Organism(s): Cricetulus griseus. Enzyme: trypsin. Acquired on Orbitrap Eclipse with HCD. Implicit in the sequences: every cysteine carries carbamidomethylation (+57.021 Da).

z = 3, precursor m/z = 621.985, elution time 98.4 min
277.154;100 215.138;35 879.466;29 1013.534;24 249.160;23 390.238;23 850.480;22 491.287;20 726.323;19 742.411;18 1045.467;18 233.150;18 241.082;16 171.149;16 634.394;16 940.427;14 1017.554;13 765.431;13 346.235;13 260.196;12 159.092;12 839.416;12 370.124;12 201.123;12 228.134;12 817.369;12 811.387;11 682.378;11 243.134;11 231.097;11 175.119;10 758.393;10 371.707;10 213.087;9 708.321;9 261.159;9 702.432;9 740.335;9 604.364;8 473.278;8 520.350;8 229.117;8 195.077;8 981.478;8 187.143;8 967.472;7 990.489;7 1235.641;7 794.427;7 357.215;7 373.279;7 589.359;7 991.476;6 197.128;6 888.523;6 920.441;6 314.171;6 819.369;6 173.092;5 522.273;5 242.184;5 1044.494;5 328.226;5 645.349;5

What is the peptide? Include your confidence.
EEELKDIQNMNFLLK (confidence 0.99)

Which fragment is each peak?
| m/z | ion |
|---|---|
| 260.196 | y2 |
| 373.279 | y3 |
| 187.143 | y3 2+ |
| 520.350 | y4 |
| 634.394 | y5 |
| 765.431 | y6 |
| 879.466 | y7 |
| 1235.641 | y10 |
| 682.378 | y11 2+ |
| 242.184 | y2-H2O |
| 990.489 | y8-NH3 |
| 794.427 | y13-H2O 2+ |
| 241.082 | b2-H2O |
| 370.124 | b3-H2O |
| 726.323 | b6-H2O |
| 839.416 | b7-H2O |
| 967.472 | b8-H2O |
| 231.097 | a2 |
| 357.215 | int LKD |

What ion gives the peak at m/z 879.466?
The ion observed at m/z 879.466 is y7. It represents the last 7 residues (NMNFLLK), charge 1+.

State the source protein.
Kinectin 1 (Ktn1, A0A8C2MDD5), residues 634 to 648 (other genes whose proteins hold it: 1).

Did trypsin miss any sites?
Uncut after K5; total 1.